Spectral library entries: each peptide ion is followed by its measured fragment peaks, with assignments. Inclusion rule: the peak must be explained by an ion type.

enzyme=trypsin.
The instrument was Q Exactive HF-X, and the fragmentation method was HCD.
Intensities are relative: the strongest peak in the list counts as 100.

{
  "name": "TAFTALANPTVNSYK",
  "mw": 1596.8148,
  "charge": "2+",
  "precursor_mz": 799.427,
  "Mz": [120.083, 145.099, 173.094, 280.170, 298.180, 302.155, 320.165, 403.204, 474.241, 492.251, 511.252, 587.330, 808.429, 922.474, 993.512, 1106.597, 1177.639, 1278.679],
  "height": [100.0, 14.1, 32.4, 11.7, 11.0, 16.0, 25.4, 10.8, 22.1, 11.5, 19.7, 11.1, 62.5, 49.3, 56.5, 31.8, 14.8, 14.6],
  "label": ["imm. F", "a2", "b2", "int PTV-H2O", "int PTV", "b3-H2O", "b3", "b4-H2O", "b5-H2O", "b5", "y4", "b6-H2O", "y7", "y8", "y9", "y10", "y11", "y12"]
}
Estimated confidence: 99%